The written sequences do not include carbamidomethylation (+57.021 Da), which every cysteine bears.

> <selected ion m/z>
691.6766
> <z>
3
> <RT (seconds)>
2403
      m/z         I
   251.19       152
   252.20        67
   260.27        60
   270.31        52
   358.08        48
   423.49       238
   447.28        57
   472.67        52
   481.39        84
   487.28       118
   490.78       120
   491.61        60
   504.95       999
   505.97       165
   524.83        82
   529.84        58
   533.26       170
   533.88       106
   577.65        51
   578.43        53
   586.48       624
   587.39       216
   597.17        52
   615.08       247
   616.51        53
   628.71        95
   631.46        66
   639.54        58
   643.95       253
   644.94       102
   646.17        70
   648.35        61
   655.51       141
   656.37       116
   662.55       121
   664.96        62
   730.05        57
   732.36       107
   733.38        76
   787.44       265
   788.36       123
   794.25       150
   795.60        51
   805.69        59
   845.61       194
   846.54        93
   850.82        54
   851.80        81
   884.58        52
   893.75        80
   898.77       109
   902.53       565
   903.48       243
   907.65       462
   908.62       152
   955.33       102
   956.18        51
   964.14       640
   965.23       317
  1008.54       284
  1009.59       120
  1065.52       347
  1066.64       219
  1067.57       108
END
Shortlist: {"LRPMSM[+15.9949]LYYDDGQNIIK": "very likely", "LRPM[+15.9949]SMLYYDDGQNIIK": "long shot"}
Too few site-determining ions to place the modification firmly.
Molecular formula: C91H145N23O28S2 | Theoretical neutral mass: 2072.0071 Da | Error: +0.4 ppm | Share of listed intensity explained: 62% | Source protein: Inhibin beta A chain (INHBA, P08476) | Location: 396-412 | Organism: Homo sapiens | Precursor neutral mass: 2072.008 Da | Stretches of unproven order: L1-R2, P3-M6, D11-G12
Peak identities for the first candidate: b8++ 504.95, b16++ 964.14, b9++ 586.48, y8 or y15++ 902.53, b15++ 907.65, y9 1065.52, b8 1008.54, y7 787.44, b10++ 643.95, y10++ 615.08, b7++ 423.49, y9 M+1 1066.64, b7 or y14-NH3++ 845.61, y9++ 533.26, b13++ 794.25, y11-H2O++ 662.55, b8 M+1 1009.59, y4 487.28, b6 732.36, y2 260.27, b12++ 730.05, b14++ 850.82, b2 270.31

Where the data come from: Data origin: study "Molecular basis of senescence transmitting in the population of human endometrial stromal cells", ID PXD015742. Species: Homo sapiens. Sample details: strain: endometrial stromal cells from menstrual blood; material: conditioned medium (secretome); treatment: sublethal H2O2 oxidative stress (senescent); time: 7 days after oxidative stress; medium: serum-free DMEM/F12, 16 h conditioning. The digest was prepared with trypsin. What were the spectra measured on? LTQ Orbitrap Velos. Low-resolution MS/MS; allow 0.5 m/z on fragment masses.